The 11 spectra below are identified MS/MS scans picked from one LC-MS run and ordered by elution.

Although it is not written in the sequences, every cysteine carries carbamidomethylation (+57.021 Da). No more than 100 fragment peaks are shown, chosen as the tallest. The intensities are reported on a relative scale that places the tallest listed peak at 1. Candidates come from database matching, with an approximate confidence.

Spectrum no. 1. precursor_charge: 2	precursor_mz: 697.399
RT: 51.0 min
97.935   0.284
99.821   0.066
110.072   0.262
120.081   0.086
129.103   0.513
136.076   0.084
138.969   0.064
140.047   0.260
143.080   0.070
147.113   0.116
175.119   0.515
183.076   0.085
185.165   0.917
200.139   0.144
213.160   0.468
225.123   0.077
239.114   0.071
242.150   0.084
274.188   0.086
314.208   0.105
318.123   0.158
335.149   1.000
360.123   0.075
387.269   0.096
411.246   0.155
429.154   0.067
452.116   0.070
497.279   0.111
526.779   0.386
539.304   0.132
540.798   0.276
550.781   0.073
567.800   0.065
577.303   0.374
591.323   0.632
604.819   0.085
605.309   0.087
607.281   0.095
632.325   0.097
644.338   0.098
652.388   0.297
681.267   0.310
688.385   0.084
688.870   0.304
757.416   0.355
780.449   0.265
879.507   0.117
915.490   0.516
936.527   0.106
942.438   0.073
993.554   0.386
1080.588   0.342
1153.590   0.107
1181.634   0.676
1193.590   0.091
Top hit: IVTSGGVQIQHVR
Match confidence: confident, 99%
Ions assigned: immonium H at 110.072, y1 at 175.119, a2 at 185.165, b2 at 213.160, int QI at 242.150, y2 at 274.188, b3 at 314.208, y3 at 411.246, y9 2+ at 497.279, y4 at 539.304, y10 2+ at 540.798, y11 2+ at 591.323, y5 at 652.388, prec-H2O 2+ at 688.385, y6 at 780.449, y7 at 879.507, y8 at 936.527, y9 at 993.554, y10 at 1080.588, y11 at 1181.634

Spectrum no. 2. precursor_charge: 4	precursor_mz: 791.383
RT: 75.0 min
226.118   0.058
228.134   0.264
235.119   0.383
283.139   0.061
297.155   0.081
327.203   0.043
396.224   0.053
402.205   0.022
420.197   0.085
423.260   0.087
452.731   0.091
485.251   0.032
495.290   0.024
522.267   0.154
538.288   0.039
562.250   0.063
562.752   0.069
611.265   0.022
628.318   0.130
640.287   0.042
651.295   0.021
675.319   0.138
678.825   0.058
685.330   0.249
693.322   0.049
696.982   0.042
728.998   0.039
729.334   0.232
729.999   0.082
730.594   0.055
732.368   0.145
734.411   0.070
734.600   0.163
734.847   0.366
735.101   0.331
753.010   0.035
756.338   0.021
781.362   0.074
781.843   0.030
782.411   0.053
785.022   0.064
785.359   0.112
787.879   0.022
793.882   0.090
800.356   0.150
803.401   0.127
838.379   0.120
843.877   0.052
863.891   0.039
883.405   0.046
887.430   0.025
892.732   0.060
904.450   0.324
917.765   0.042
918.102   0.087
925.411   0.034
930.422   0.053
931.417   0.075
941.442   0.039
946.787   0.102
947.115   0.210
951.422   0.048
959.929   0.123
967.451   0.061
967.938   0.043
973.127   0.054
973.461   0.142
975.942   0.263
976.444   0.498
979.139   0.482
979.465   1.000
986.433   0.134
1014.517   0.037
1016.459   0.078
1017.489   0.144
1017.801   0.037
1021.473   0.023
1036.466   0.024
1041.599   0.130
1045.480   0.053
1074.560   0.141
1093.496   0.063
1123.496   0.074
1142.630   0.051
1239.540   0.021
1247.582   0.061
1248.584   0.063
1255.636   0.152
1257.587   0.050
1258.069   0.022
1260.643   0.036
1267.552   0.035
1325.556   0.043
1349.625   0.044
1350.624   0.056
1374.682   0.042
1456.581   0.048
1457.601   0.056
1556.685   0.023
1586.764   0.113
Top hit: LNPSSGRPFSASCSKPDNWGITAGHDYLK
Match confidence: confident, 99%
Ions assigned: b2 at 228.134, y7 2+ at 402.205, y3 at 423.260, y8 2+ at 452.731, b10 2+ at 522.267, y4 at 538.288, b19 3+ at 696.982, y6 at 732.368, y27 4+ at 734.600, y27 4+ iso1 at 734.847, y27 4+ iso2 at 735.101, y21 3+ at 785.359, y14 2+ at 793.882, y7 at 803.401, y8-NH3 at 887.430, y8 at 904.450, y25 3+ at 917.765, y25 3+ iso1 at 918.102, y26 3+ at 946.787, y26 3+ iso1 at 947.115, y27 3+ at 979.139, y27 3+ iso1 at 979.465, y18-NH3 2+ at 1016.459, b19-NH3 2+ at 1036.466, y10 at 1074.560, y11 at 1260.643, y12 at 1374.682, y14 at 1586.764

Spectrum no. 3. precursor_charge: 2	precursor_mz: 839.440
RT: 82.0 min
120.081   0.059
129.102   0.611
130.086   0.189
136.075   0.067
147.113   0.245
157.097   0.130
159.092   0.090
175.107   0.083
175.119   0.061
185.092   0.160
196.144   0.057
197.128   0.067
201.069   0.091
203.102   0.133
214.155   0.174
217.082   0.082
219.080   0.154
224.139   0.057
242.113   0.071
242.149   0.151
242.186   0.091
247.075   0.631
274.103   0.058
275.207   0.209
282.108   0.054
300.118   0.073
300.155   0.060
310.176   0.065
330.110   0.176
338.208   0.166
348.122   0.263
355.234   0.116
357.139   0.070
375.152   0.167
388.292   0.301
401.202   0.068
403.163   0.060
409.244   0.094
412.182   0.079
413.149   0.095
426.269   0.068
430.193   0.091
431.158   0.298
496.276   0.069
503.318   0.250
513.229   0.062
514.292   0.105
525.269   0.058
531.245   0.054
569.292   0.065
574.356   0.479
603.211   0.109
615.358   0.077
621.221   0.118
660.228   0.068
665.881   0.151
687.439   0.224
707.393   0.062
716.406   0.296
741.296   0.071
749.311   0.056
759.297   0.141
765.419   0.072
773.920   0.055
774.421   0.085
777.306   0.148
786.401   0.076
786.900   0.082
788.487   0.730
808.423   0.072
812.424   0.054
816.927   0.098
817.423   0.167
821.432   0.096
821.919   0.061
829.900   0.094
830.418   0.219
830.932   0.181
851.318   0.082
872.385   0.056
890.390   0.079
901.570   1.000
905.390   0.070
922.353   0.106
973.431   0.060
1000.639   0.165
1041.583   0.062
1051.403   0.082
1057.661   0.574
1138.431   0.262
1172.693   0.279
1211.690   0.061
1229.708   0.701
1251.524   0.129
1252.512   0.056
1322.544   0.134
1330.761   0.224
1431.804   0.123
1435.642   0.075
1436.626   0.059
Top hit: MDTTGDGVITIADLKK
Match confidence: confident, 99%
Ions assigned: y1-H2O at 129.102, y1-NH3 at 130.086, y1 at 147.113, int GV at 157.097, int TT-CO at 175.107, int TT-H2O at 185.092, int TT at 203.102, int DT at 217.082, a2 at 219.080, int LK at 242.186, b2 at 247.075, int TGD at 274.103, y2 at 275.207, int IAD at 300.155, b3-H2O at 330.110, b3 at 348.122, int DTTG at 375.152, y3 at 388.292, int TIAD at 401.202, b4-H2O at 431.158, y4 at 503.318, y5 at 574.356, b6-H2O at 603.211, y12 2+ at 615.358, b6 at 621.221, b7-H2O at 660.228, y13 2+ at 665.881, y6 at 687.439, y14-H2O 2+ at 707.393, y14 2+ at 716.406, a8 at 749.311, b8-H2O at 759.297, y15 2+ at 773.920, y15 2+ iso1 at 774.421, b8 at 777.306, y7 at 788.487, prec-NH3 2+ at 830.932, b9-H2O at 872.385, b9 at 890.390, y8 at 901.570, b10-H2O at 973.431, y9 at 1000.639, y10 at 1057.661, y11 at 1172.693, y12-H2O at 1211.690, y12 at 1229.708, y13 at 1330.761, y14 at 1431.804

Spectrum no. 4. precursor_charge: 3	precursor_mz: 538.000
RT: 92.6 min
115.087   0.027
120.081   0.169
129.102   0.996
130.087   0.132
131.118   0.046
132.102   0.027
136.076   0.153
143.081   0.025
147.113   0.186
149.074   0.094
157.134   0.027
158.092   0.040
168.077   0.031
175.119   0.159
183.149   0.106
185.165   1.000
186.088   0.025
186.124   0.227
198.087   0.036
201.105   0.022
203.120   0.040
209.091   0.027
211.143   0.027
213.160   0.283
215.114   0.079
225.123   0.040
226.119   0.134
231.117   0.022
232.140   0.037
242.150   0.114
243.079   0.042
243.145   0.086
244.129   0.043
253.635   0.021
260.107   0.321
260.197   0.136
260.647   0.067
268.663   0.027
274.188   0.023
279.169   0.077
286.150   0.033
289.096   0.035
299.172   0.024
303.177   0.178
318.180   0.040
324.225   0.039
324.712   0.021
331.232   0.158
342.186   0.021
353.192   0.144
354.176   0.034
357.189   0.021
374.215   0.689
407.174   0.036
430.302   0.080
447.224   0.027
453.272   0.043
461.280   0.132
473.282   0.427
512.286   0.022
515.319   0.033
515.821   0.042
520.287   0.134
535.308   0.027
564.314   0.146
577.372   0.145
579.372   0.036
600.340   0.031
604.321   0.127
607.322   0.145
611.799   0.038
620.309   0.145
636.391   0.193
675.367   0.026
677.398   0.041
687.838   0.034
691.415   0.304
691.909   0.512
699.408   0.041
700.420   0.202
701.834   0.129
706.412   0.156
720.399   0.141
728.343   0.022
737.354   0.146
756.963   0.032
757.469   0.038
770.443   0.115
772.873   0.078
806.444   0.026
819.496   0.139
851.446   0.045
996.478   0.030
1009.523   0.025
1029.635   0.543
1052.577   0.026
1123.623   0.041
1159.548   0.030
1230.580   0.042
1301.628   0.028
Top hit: VLQGGKPILEFVAIK
Match confidence: confident, 99%
Ions assigned: immonium F at 120.081, y1-H2O at 129.102, y1-NH3 at 130.087, y1 at 147.113, a2 at 185.165, b2 at 213.160, int GGK at 243.145, y2 at 260.197, int LQG at 299.172, int FVA at 318.180, int PIL at 324.225, y3 at 331.232, y4 at 430.302, int EFVA at 447.224, int PILE at 453.272, y9 2+ at 515.319, y9 2+ iso1 at 515.821, y5 at 577.372, y10 2+ at 579.372, int PILEF at 600.340, y12 2+ at 636.391, y13-H2O 2+ at 691.415, y13-NH3 2+ at 691.909, int PILEFV at 699.408, y13 2+ at 700.420, y6 at 706.412, y14 2+ at 756.963, y14 2+ iso1 at 757.469, y7 at 819.496, y9 at 1029.635

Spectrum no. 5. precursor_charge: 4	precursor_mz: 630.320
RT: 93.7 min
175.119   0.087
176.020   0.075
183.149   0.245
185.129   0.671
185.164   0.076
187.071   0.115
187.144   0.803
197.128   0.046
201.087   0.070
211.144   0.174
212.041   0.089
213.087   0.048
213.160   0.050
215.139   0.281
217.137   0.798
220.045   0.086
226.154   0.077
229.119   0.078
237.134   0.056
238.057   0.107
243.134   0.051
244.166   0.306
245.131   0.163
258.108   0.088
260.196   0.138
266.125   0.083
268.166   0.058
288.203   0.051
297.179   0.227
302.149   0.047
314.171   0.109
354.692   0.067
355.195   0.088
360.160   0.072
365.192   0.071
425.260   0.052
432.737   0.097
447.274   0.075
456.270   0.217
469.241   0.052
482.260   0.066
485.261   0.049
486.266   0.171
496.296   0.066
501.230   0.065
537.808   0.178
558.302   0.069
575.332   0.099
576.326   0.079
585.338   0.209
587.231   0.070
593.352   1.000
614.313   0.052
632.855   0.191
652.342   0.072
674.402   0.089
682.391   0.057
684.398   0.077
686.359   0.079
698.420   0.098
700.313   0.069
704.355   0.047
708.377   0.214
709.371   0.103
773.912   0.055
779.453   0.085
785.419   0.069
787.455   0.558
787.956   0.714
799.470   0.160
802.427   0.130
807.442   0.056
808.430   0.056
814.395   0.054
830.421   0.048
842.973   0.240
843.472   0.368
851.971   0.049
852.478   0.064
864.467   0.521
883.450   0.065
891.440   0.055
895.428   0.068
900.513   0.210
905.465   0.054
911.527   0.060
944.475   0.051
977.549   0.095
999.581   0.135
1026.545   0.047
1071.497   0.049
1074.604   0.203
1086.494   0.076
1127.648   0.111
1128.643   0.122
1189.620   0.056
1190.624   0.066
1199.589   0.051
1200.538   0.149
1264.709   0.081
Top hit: MLDAAEEALKNEEPIGVDPAHLR
Match confidence: confident, 99%
Ions assigned: y1 at 175.119, a2 at 217.137, b2 at 245.131, int DAA at 258.108, int PIG at 268.166, y2 at 288.203, y5 2+ at 297.179, int EAL at 314.171, y6 2+ at 354.692, b3 at 360.160, y3 at 425.260, y8 2+ at 432.737, int PIGVD at 482.260, y4 at 496.296, int KNEE at 501.230, y10 2+ at 537.808, y5-NH3 at 576.326, y5 at 593.352, y6 at 708.377, y7 at 807.442, y8 at 864.467, y9 at 977.549, y10 at 1074.604

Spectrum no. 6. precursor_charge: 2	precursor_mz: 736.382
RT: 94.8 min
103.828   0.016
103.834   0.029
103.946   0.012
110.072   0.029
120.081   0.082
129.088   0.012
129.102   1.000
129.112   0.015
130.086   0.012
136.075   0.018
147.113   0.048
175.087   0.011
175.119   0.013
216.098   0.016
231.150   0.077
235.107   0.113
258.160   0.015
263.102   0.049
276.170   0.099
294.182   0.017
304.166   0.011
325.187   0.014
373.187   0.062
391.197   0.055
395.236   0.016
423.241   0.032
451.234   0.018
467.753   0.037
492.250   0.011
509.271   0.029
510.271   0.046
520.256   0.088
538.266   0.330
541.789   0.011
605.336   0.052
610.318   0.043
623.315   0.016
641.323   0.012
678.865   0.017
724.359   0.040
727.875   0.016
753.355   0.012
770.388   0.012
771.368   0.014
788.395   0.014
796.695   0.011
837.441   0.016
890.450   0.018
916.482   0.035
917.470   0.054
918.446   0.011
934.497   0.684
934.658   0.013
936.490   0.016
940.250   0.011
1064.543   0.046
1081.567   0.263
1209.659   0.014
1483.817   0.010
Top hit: DFKFPLNTNTFK
Match confidence: confident, 99%
Ions assigned: immonium F at 120.081, y1-H2O at 129.102, y1-NH3 at 130.086, y1 at 147.113, int NT at 216.098, a2 at 235.107, b2 at 263.102, y2-H2O at 276.170, y2 at 294.182, int PLN at 325.187, b3-H2O at 373.187, b3 at 391.197, int FKF at 423.241, y8 2+ at 467.753, y4-NH3 at 492.250, y4 at 509.271, a4 at 510.271, b4-H2O at 520.256, b4 at 538.266, y10 2+ at 605.336, y5 at 610.318, int PLNTNT at 641.323, y11 2+ at 678.865, y6 at 724.359, prec-NH3 2+ at 727.875, y7 at 837.441, y8-H2O at 916.482, y8-NH3 at 917.470, y8 at 934.497, y9-NH3 at 1064.543, y9 at 1081.567, y10 at 1209.659

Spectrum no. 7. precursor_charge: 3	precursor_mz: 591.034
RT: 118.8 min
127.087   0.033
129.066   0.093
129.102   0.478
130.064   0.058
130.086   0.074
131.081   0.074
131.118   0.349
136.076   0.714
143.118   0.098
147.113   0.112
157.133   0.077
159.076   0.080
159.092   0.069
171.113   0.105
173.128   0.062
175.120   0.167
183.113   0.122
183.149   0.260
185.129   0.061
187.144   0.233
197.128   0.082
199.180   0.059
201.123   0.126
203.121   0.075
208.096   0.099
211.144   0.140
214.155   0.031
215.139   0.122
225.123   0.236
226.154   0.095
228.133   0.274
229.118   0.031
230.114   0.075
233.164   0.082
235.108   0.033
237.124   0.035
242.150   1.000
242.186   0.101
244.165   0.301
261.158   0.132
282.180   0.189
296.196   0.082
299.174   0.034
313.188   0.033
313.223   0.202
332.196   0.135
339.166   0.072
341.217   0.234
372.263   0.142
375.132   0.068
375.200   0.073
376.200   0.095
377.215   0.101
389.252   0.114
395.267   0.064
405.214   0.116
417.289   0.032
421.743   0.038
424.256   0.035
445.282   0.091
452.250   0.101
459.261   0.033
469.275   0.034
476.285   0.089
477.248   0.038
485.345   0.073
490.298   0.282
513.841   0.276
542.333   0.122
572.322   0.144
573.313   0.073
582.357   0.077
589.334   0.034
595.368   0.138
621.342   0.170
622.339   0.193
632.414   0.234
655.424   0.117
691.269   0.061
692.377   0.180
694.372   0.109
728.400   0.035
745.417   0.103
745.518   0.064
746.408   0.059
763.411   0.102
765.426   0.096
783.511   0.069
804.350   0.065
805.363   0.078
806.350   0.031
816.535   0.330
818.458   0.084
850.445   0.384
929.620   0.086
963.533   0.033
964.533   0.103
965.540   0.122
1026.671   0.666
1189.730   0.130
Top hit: LQVAGLYPIAIFIKPK
Match confidence: confident, 99%
Ions assigned: y1-H2O at 129.102, y1-NH3 at 130.086, immonium Y at 136.076, y1 at 147.113, a2 at 214.155, b2-NH3 at 225.123, y2-H2O at 226.154, int VAG at 228.133, b2 at 242.150, y2 at 244.165, int PIA at 282.180, int QVA at 299.174, a3 at 313.223, int AIF at 332.196, b3 at 341.217, y3 at 372.263, int FIK at 389.252, int PIAI at 395.267, int AGLY at 405.214, int IAIF at 445.282, b5-NH3 at 452.250, b5 at 469.275, y4 at 485.345, y9 2+ at 513.841, int PIAIF at 542.333, b6 at 582.357, y10 2+ at 595.368, y5 at 632.414, b7-NH3 at 728.400, b7 at 745.417, y7 at 816.535, y8 at 929.620, y9 at 1026.671, y10 at 1189.730

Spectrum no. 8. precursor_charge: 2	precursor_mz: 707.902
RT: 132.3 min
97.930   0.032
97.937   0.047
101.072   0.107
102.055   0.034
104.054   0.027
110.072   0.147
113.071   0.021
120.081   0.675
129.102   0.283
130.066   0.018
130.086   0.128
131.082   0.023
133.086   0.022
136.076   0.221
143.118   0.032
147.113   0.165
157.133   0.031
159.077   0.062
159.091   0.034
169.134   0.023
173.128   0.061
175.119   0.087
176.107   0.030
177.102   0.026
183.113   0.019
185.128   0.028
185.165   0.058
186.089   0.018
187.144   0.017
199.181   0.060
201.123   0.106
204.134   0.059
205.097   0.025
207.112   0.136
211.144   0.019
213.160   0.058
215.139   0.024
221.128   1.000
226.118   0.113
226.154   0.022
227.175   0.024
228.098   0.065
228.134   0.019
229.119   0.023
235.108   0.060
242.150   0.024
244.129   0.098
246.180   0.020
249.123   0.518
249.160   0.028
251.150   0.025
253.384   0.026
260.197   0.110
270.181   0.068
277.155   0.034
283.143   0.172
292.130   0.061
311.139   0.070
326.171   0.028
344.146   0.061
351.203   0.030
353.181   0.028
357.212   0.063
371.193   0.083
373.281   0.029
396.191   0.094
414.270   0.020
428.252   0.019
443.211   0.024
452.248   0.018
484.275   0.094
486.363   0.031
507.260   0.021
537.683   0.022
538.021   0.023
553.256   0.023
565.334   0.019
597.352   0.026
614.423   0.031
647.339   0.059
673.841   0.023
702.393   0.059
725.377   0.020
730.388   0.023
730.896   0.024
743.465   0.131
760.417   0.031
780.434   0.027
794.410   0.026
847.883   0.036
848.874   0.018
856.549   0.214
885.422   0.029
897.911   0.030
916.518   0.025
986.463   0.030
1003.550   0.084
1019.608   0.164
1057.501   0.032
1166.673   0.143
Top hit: TFFYLEQLIIK
Match confidence: confident, 99%
Ions assigned: immonium Q at 101.072, immonium E at 102.055, immonium F at 120.081, y1-H2O at 129.102, y1-NH3 at 130.086, immonium Y at 136.076, y1 at 147.113, int LI-CO at 199.181, a2 at 221.128, int LI at 227.175, int QL at 242.150, b2 at 249.123, int YL-CO at 249.160, y2 at 260.197, int YL at 277.155, int FY-CO at 283.143, int FY at 311.139, int LEQ-H2O at 353.181, int LEQ at 371.193, y3 at 373.281, b3 at 396.191, int LEQL at 484.275, y4 at 486.363, y5 at 614.423, y6 at 743.465, y7 at 856.549, y8 at 1019.608, y9 at 1166.673

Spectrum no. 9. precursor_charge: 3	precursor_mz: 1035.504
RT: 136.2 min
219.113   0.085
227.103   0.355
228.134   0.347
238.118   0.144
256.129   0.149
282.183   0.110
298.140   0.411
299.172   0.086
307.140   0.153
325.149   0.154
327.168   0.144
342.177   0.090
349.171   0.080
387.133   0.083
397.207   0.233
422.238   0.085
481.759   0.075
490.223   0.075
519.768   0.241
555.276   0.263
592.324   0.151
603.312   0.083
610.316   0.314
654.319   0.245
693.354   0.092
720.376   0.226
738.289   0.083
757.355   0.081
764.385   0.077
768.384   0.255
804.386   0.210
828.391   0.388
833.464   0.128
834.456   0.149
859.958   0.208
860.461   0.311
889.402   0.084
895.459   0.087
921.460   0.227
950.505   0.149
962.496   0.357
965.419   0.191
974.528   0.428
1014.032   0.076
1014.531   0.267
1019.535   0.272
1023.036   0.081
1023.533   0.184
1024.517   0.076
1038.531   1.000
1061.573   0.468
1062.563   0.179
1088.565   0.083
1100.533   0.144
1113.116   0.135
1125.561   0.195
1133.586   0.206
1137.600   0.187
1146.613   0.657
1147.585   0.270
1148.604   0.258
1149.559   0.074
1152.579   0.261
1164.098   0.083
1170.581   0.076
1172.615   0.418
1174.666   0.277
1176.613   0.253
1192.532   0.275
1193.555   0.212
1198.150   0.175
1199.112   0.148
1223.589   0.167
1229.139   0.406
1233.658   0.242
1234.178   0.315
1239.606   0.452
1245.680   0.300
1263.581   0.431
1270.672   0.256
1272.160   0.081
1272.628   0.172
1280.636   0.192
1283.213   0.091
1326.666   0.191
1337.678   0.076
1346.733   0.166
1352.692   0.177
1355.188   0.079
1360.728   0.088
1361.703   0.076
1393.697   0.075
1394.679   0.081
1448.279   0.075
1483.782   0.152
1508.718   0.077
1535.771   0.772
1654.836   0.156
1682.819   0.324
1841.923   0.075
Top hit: AINPECGFFGVAPGTSFLSNPIAM[+15.9949]STFQK
Match confidence: fairly confident, 90%
Ions assigned: int GVA at 228.134, int PGT-H2O at 238.118, int PGT at 256.129, int PIA at 282.183, b3 at 299.172, int APGT at 327.168, int PEC at 387.133, y3 at 422.238, y9 2+ at 519.768, int PGTSFL at 603.312, y5 at 610.316, y6-CH4SO at 693.354, int PECGFF at 738.289, y6 at 757.355, y7 at 828.391, y17 2+ at 921.460, y9-CH4SO at 974.528, y9 at 1038.531, y10 at 1152.579, b11 at 1192.532, y11 at 1239.606, b12 at 1263.581, y12 at 1352.692, y28-NH3 2+ at 1508.718, y17 at 1841.923

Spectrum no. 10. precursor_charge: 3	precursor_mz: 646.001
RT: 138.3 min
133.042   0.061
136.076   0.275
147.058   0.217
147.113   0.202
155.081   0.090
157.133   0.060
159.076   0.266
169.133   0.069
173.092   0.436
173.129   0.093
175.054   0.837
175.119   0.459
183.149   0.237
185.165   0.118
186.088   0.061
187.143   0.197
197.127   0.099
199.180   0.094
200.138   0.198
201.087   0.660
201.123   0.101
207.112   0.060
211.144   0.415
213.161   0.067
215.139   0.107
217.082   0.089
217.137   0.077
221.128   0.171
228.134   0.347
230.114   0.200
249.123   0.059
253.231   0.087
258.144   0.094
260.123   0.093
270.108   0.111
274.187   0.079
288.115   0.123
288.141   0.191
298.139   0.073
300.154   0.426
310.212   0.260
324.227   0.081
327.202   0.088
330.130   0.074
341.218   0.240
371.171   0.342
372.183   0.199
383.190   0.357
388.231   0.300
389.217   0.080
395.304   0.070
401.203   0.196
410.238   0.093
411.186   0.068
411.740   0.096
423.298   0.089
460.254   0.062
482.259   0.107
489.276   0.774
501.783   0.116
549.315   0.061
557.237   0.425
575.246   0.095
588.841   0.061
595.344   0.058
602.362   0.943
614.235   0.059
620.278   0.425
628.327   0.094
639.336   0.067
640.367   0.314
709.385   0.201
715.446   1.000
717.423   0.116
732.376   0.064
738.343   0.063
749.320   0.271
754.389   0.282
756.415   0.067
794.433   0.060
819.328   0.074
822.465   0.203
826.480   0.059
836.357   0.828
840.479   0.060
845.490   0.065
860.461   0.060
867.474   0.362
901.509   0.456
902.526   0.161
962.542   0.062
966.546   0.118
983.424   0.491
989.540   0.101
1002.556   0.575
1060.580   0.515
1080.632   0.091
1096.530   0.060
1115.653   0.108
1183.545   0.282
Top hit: AEVINLLSLFSECANQK
Match confidence: confident, 99%
Ions assigned: immonium C(cam) at 133.042, y1 at 147.113, a2 at 173.092, b2 at 201.087, y2-NH3 at 258.144, b3 at 300.154, int VIN at 327.202, int INL at 341.218, y3-NH3 at 372.183, y3 at 389.217, y4 at 460.254, y5 at 620.278, b6 at 640.367, y6 at 749.320, y7-NH3 at 819.328, b8-H2O at 822.465, y7 at 836.357, b8 at 840.479, y8 at 983.424, y9 at 1096.530, y10 at 1183.545

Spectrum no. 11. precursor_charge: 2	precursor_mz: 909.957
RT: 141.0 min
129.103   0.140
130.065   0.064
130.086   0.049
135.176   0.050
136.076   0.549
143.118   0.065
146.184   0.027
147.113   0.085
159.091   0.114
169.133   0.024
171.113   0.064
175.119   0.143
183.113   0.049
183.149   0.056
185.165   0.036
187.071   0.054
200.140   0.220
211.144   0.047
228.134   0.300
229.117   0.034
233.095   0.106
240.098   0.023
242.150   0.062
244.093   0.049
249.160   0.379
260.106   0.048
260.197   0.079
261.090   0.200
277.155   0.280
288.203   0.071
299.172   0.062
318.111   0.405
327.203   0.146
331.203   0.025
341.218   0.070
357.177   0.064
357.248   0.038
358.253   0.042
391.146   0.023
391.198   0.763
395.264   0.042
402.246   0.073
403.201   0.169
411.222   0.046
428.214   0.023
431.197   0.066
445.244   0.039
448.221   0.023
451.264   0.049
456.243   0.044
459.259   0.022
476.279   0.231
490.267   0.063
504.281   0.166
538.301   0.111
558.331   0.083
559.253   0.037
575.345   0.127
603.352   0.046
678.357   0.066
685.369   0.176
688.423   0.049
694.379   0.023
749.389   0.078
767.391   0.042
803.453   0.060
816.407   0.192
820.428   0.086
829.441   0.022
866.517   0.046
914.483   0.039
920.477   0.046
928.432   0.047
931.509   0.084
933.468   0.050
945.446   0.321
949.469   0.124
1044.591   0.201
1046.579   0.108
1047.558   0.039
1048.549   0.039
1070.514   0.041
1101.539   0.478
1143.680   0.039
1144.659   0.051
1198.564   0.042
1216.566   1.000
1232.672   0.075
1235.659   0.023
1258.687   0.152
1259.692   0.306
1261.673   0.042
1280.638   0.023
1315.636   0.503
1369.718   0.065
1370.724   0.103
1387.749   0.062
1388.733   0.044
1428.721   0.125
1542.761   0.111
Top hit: YLNLVDGVEMFSYLR
Match confidence: confident, 99%
Ions assigned: immonium Y at 136.076, y1 at 175.119, int LN-CO at 200.140, int LN at 228.134, int VE at 229.117, int EM-CO at 233.095, a2 at 249.160, int EM at 261.090, b2 at 277.155, y2 at 288.203, int NLV at 327.203, int LNL at 341.218, b3 at 391.198, y3 at 451.264, b4 at 504.281, y4 at 538.301, b5 at 603.352, y5 at 685.369, y6 at 816.407, y7-NH3 at 928.432, y7 at 945.446, y9 at 1101.539, y10-H2O at 1198.564, y10 at 1216.566, y11 at 1315.636, y12 at 1428.721, y13 at 1542.761

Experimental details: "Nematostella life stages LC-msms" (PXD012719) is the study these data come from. Species of origin: Nematostella vectensis. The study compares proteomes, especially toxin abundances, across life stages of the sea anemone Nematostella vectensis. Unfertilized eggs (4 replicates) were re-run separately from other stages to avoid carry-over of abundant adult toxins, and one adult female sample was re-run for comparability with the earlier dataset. Protein cleavage by trypsin. MS instrument: Q Exactive | fragmentation: HCD.